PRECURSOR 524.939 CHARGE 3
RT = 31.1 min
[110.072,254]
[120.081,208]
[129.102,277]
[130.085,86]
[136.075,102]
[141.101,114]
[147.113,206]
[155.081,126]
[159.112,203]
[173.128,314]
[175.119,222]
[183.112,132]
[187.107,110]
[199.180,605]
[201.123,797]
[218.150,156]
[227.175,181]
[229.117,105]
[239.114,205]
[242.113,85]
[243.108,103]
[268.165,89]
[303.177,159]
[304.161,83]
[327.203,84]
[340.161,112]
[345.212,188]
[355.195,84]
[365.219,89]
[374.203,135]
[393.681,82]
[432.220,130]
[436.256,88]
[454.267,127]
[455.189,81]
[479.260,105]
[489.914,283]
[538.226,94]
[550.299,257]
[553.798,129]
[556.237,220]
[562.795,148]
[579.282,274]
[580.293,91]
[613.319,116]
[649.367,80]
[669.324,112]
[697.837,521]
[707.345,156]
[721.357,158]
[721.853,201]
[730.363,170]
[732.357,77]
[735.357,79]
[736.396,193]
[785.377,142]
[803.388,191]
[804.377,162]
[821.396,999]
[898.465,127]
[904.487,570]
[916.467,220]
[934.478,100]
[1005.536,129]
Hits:
1. LSETHTPASVANFAK	99%
PTMs: none | Elemental formula: C69H109N19O23 | Cleavages seen: 11 of 14 | From protein: Translocation protein SEC62 (TGGT1_293570, A0A125YTM7) | Organism: Toxoplasma gondii | Measured neutral mass: 1571.795 Da | Order not fixed by the main ion series: E3-H5, P7-A8
Peak labels: 147.11 -> y1; 218.15 -> y2; 365.22 -> y3; 183.11 -> y3^2; 479.26 -> y4; 550.30 -> y5; 649.37 -> y6; 736.40 -> y7; 904.49 -> y9; 1005.54 -> y10; 730.36 -> y14^2; 201.12 -> b2; 669.32 -> b6; 129.10 -> y1-H2O; 130.09 -> y1-NH3; 562.80 -> y11-H2O^2; 613.32 -> y12-H2O^2; 721.36 -> y14-H2O^2; 721.85 -> y14-NH3^2; 173.13 -> a2; 340.16 -> int(THT); 355.20 -> int(PASV); 455.19 -> int(SETH); 110.07 -> Imm-H; 120.08 -> Imm-F

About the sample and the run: Source species: Toxoplasma gondii GT1. Peptides were produced with trypsin as the protease. Acquired on Q Exactive Plus.